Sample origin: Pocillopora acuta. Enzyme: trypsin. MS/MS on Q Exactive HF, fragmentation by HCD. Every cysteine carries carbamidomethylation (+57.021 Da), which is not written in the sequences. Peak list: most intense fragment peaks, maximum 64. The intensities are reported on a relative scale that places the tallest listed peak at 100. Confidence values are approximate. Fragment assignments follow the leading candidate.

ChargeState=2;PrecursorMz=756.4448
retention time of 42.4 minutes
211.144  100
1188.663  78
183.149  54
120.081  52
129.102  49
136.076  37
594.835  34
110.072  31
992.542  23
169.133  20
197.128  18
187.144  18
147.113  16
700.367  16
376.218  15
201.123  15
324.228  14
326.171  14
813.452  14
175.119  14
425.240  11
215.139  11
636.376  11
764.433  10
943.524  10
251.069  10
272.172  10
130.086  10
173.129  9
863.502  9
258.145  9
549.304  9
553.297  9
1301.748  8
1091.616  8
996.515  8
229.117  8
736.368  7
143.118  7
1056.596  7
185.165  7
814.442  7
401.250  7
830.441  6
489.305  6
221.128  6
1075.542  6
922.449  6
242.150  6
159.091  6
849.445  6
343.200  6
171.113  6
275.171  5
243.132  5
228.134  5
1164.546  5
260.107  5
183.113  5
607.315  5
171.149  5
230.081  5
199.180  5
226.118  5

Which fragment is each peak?
147.113 [y1]; 275.171 [y2]; 376.218 [y3]; 489.305 [y4]; 636.376 [y5]; 764.433 [y6]; 863.502 [y7]; 992.542 [y8]; 1091.616 [y9]; 1188.663 [y10]; 594.835 [y10 2+]; 1301.748 [y11]; 211.144 [b2]; 324.228 [b3]; 129.102 [y1-H2O]; 130.086 [y1-NH3]; 258.145 [y2-NH3]; 183.149 [a2]; 169.133 [PV-CO internal]; 187.144 [IT-CO internal]; 197.128 [PV internal]; 201.123 [VE-CO internal]; 215.139 [IT internal]; 228.134 [VQ internal]; 229.117 [VE internal]; 326.171 [PVE internal]; 343.200 [ITQ internal]; 425.240 [PVEV internal]; 553.297 [PVEVQ internal]; 700.367 [PVEVQF internal]; 120.081 [imm. F]

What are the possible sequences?
- IPIPVEVQFITQK 99%